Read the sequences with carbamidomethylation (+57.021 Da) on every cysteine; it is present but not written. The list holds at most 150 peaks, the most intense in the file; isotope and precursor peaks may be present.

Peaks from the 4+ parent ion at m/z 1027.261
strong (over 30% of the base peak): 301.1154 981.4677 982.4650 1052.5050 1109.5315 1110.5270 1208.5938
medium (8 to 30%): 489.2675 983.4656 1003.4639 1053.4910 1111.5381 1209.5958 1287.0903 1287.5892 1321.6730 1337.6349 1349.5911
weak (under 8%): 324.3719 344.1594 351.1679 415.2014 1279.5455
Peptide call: GDQIGSYFGSVLCSVDVDKDTITDVLLVGAPTYMNDLK (confidence 60%)
Precursor neutral mass: 4105.015 Da
Assignments: 489.2675 y4, 981.4677 y8, 1052.5050 y9, 1109.5315 y10, 1208.5938 y11, 1321.6730 y12, 301.1154 b3, 1287.0903 b24²⁺, 982.4650 y8 isotope, 983.4656 y8 2nd isotope, 1110.5270 y10 isotope, 1111.5381 y10 2nd isotope, 1209.5958 y11 isotope, 1287.5892 b24²⁺ isotope

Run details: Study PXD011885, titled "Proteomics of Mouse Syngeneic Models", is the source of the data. Organism(s): Mus musculus. Sample conditions: strain: 4T1; tumor type: breast cancer; extract: membrane-enriched fraction. Proteolysis: trypsin. Fragmentation by HCD; spectra measured on Q Exactive.